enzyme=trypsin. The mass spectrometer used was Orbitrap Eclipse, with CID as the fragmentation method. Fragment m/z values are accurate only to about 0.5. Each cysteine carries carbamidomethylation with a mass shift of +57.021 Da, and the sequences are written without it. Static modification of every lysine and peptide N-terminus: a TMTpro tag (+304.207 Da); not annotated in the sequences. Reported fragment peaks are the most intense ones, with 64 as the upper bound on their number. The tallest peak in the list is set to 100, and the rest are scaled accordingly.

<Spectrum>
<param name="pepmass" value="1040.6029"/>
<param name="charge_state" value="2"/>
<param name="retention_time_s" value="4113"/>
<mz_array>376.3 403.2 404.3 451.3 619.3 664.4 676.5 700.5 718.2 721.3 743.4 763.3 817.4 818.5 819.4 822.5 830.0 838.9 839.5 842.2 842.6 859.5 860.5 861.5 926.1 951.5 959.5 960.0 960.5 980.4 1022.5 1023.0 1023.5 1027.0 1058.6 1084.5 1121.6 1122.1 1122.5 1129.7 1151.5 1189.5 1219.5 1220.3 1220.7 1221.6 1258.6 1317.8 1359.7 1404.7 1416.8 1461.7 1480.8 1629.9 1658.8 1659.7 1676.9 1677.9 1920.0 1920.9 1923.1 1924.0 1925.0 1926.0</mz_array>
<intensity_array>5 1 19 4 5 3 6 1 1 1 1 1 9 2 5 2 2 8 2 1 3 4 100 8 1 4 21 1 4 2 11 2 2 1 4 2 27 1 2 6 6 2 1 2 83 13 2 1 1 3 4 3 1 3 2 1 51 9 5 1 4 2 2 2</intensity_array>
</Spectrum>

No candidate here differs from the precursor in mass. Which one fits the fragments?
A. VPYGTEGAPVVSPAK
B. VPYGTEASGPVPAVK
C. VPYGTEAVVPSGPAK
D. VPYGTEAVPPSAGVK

The answer is VPYGTEAVVPSGPAK, option C. Per candidate, the matched b and y ions number 15 for A, 17 for B, 25 for C and 17 for D.

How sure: 99%
Ions assigned:
y1 451.3
y3 619.3
y4 676.5
y6 860.5
y7 959.5
y8 1058.6
y9 1129.7
y10 1258.6
y12 1416.8
y14 1676.9
y14^2 838.9
b1 404.3
b3 664.4
b5 822.5
b6 951.5
b7 1022.5
b8 1121.6
b9 1220.7
b11 1404.7
b12 1461.7
b14 1629.9
y14-H2O 1658.8
a1 376.3
y6+i 861.5
b9+i 1221.6
y14-H2O+i 1659.7
y14+i 1677.9